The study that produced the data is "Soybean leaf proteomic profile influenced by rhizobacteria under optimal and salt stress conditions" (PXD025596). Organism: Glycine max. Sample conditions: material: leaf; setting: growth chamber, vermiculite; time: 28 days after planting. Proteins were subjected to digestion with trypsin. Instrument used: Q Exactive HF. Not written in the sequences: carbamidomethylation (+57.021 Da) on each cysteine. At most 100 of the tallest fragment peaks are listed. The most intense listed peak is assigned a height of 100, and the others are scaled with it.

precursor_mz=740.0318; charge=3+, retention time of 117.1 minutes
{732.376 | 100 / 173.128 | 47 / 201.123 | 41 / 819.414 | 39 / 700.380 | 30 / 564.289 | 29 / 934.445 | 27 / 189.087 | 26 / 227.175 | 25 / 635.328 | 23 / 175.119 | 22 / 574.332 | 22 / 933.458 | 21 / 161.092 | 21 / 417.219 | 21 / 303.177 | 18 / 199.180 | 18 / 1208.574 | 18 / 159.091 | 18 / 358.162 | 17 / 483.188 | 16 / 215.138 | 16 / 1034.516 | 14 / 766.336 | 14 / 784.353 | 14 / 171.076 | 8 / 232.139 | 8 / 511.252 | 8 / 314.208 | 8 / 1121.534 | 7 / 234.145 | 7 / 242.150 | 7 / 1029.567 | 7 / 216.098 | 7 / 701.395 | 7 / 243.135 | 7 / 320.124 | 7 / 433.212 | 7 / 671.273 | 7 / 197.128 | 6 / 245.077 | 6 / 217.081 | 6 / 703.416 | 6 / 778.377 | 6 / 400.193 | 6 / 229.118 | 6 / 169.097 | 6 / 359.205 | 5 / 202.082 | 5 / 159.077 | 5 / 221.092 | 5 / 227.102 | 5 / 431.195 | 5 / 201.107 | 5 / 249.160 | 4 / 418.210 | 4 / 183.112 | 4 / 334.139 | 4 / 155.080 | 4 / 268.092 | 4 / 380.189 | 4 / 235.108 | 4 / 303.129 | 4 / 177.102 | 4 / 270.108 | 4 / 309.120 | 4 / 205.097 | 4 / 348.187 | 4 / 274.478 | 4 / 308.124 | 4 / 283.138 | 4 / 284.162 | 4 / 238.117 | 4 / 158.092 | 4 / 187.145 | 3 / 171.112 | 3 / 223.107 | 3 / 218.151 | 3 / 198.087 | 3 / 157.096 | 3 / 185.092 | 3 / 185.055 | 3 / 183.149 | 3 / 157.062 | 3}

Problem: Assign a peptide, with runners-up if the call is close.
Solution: TSYGFDILLSSTNSPAFNAGR (high, 99%)

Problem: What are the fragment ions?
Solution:
157.10	int SP-CO
158.09	y1-NH3+
161.09	a2+
169.10	int PA
171.08	b2-H2O+
173.13	int LS-CO
175.12	y1+
177.10	int GF-CO
183.11	int LS-H2O
185.09	int SP
189.09	b2+
198.09	int TN-H2O
199.18	int IL-CO
201.12	int LS
202.08	int NS
205.10	int GF
216.10	int TN
221.09	int YG
227.18	int IL
229.12	int DI
232.14	y2+
303.13	int STN
303.18	y3+
308.12	int SYG
314.21	int LLS
320.12	int GFD
334.14	b3-H2O+
400.19	y4-NH3+
417.22	y4+
433.21	int GFDI
483.19	int YGFD
564.29	y5+
635.33	y6+
671.27	b6+
732.38	y7+
766.34	b7-H2O+
784.35	b7+
819.41	y8+
933.46	y9+
1034.52	y10+
1121.53	y11+
1208.57	y12+